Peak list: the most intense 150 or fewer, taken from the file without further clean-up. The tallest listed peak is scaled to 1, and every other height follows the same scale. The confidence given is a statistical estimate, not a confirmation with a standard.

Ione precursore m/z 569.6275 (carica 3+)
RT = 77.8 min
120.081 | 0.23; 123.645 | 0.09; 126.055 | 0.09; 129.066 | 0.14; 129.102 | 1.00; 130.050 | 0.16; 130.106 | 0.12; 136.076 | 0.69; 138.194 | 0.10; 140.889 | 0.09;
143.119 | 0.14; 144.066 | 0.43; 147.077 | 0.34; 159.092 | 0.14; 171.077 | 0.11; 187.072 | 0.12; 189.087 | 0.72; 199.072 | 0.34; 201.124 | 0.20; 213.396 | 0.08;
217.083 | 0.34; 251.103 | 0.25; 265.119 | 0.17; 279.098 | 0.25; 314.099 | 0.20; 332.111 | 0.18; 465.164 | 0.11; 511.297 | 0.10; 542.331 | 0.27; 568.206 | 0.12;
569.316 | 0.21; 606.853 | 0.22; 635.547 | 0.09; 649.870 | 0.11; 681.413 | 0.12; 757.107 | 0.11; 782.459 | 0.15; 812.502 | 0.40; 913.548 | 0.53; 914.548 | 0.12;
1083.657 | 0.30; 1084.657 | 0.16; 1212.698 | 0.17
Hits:
  DTDYEGLTGLRPEKL [90%]
Monoisotopic mass: 1705.8523 Da; Precursor mass error: +4.9 ppm; Explained intensity: 55%; Cleavages seen: 6 of 14; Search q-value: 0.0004; Protein: CCR4-NOT transcription complex subunit 11 (LOC113502199, A0A7E5WFH6); Protein's organism: Trichoplusia ni; Observed mass: 1705.861 Da; Residues whose order the peaks leave open: D1-T2, G6-L7, G9-L15
Ions assigned: 812.50 y7, 913.55 y8, 1083.66 y10, 542.33 y10++, 1212.70 y11, 606.85 y11++, 217.08 b2, 332.11 b3, 199.07 b2-H2O, 314.10 b3-H2O, 189.09 a2, 187.07 internal EG, 251.10 internal DY-CO, 279.10 internal DY, 465.16 internal DYEG, 511.30 internal RPEK, 136.08 immonium Y, 914.55 y8 iso1, 1084.66 y10 iso1

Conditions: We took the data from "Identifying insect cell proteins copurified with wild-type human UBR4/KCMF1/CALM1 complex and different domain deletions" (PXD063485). Sample from Trichoplusia ni. The sample: strain: High Five cells; material: purified recombinant human UBR4/KCMF1/CALM1 complex with copurified insect proteins; extract: HisTrap affinity and size-exclusion purification. For digestion, Asp-N was used. Fragment spectra were generated by HCD and measured on Orbitrap Exploris 480.